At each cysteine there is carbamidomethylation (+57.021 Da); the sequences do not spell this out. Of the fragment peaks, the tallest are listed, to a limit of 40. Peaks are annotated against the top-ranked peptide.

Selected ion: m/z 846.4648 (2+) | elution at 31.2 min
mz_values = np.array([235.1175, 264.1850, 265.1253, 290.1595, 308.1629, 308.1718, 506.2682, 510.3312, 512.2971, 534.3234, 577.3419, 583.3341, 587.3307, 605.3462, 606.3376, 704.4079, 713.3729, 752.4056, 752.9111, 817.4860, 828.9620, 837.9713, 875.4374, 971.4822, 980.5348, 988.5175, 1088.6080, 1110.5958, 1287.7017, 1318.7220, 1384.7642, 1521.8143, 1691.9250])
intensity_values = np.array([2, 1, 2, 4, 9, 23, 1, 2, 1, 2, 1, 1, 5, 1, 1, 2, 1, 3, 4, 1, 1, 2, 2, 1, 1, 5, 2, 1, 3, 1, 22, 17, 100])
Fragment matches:
  512.2971 y(4)
  583.3341 y(5)
  875.4374 y(7)
  988.5175 y(8)
  1287.7017 y(11)
  1384.7642 y(12)
  1521.8143 y(13)
  308.1718 b(3)
  506.2682 b(5)
  605.3462 b(6)
  704.4079 b(7)
  817.4860 b(8)
  971.4822 y(8)-NH3
  752.4056 y(13)-H2O²⁺
  752.9111 y(13)-NH3²⁺
  290.1595 b(3)-H2O
  587.3307 b(6)-H2O
  577.3419 a(6)
  1691.9250 precursor
  235.1175 int. HP
  510.3312 int. PTVVL
Top hit: AVHPTVVLYEAHSIR, almost certain, 99%
Mods: none; Chemical formula: C77H122N22O21; Calculated monoisotopic mass: 1690.9155 Da; Explained intensity: 89%; Backbone bonds with an ion: 9 of 14; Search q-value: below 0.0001; Neutral mass: 1690.915 Da; Order not fixed by the main ion series: A1-V2, Y9-E10, H12-R15

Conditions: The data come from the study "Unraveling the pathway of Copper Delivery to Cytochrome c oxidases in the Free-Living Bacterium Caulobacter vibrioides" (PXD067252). Sampled organism(s): Caulobacter vibrioides NA1000. The enzyme used for digestion was trypsin. Analysis was carried out on timsTOF Pro.